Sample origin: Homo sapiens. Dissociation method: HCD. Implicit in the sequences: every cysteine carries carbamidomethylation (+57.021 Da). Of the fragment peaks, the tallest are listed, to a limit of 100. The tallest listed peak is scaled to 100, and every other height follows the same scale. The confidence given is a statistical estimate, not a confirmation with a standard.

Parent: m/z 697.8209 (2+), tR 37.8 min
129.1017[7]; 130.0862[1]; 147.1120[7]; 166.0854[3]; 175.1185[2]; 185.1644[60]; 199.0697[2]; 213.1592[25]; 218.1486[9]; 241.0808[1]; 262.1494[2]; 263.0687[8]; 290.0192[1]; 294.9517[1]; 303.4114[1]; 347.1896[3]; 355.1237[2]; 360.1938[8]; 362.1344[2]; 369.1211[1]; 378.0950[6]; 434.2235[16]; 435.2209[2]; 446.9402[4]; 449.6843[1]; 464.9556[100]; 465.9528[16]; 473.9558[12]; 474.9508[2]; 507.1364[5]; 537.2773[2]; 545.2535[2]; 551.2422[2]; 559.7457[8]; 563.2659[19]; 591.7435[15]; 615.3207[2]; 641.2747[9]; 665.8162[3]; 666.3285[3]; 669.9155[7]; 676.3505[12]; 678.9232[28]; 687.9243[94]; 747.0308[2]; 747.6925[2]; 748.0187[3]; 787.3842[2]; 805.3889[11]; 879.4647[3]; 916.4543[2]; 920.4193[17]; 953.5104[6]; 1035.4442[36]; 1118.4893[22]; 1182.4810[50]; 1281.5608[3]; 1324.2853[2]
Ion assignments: 147.1120 is y(1)+, 218.1486 is y(2)+, 347.1896 is y(3)+, 434.2235 is y(4)+, 563.2659 is y(5)+, 676.3505 is y(6)+, 805.3889 is y(7)+, 920.4193 is y(8)+, 1035.4442 is y(9)+, 1182.4810 is y(10)+, 591.7435 is y(10)++, 641.2747 is y(11)++, 213.1592 is b(2)+, 360.1938 is b(3)+, 129.1017 is y(1)-H2O+, 130.0862 is y(1)-NH3+, 545.2535 is y(5)-H2O+, 787.3842 is y(7)-H2O+, 1118.4893 is y(10)-CH4SO+, 559.7457 is y(10)-CH4SO++, 185.1644 is a(2)+, 665.8162 is parent-CH4SO++, 263.0687 is internal M(ox)D, 362.1344 is internal VM(ox)D, 378.0950 is internal M(ox)DD, 507.1364 is internal M(ox)DDE
Likeliest peptide: LVM(ox)DDEIESEAK
Confidence: very high, 99%
Elemental formula: C57H95N13O25S | Monoisotopic mass: 1393.6283 Da | Intensity explained: 54% | Backbone bonds with an ion: 11 of 11 | Source protein: Nexilin (NEXN, Q0ZGT2) | Residues: 227-238 | Organism: Homo sapiens | Measured neutral mass: 1393.627 Da